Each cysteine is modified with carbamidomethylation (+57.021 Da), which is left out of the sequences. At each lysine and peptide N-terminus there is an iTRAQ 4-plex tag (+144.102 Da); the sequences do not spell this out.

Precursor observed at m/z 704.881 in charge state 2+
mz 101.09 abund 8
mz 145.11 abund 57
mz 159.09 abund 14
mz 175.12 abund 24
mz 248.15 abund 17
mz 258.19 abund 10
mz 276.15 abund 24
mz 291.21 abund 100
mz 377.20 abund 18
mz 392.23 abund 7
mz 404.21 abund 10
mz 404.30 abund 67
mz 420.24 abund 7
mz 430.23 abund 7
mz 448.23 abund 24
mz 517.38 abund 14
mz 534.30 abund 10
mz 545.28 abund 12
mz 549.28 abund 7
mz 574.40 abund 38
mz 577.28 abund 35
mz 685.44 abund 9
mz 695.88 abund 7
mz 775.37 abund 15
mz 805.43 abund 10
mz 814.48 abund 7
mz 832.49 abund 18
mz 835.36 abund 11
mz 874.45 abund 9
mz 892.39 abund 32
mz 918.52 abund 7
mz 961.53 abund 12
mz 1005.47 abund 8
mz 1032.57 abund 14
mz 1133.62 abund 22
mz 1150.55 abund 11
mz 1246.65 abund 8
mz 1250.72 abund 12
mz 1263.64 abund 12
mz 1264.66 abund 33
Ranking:
#1 MTAEEEGLLK	almost certain
PTMs: only the fixed ones; Bonds covered: 8 of 9; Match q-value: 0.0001; Species: Mus musculus; Observed mass: 1407.747 Da
Assignments:
  145.11 cleaved tag
  248.15 a1
  276.15 b1
  291.21 y1
  377.20 b2
  404.30 y2
  420.24 a3
  430.23 b3-H2O
  448.23 b3
  517.38 y3
  549.28 a4
  574.40 y4
  577.28 b4
  685.44 y5-H2O
  695.88 precursor-H2O^2
  814.48 y6-H2O
  832.49 y6
  835.36 b6
  892.39 b7
  961.53 y7
  1005.47 b8
  1032.57 y8
  1133.62 y9

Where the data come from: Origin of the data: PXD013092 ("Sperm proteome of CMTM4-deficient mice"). The sample originates from Mus musculus. Sample conditions: material: sperm; itraq mix: Cmtm4 knockout and wild type. Digestion protease: trypsin. Acquisition was done on Q Exactive.